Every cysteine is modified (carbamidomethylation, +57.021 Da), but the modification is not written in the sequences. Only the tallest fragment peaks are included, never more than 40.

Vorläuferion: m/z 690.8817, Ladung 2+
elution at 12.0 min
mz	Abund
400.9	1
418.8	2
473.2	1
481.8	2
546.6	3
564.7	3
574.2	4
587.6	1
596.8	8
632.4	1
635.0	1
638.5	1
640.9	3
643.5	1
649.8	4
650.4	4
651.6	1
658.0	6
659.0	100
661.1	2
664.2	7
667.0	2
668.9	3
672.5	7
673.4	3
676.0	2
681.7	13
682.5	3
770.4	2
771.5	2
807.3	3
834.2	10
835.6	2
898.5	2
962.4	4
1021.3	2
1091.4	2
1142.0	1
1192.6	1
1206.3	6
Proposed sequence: STTEKM[+15.9949]ITLGKR (confidence 0.99)
Elemental formula: C57H105N17O20S
Calculated mass: 1379.7443 Da
Intensity explained: 21%
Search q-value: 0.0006
Protein match: Large ribosomal subunit protein bL17 (rplQ, A0A2T5IP66)
Protein positions: 42-53
Peak labels: y5 574.2, y7 834.2, y8 962.4, y10^2+ 596.8, b7 807.3, b9 1021.3, b11 1206.3, p-18^2+ 681.7

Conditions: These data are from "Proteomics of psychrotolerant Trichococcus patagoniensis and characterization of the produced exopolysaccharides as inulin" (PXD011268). Source species: Trichococcus patagoniensis. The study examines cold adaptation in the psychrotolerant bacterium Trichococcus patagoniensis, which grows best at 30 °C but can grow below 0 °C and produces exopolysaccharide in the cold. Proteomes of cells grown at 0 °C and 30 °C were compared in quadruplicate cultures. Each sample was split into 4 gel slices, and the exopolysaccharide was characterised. Digested with trypsin. Acquired on LTQ Orbitrap with CID. Fragments were measured at unit resolution, so match them within 0.5 m/z.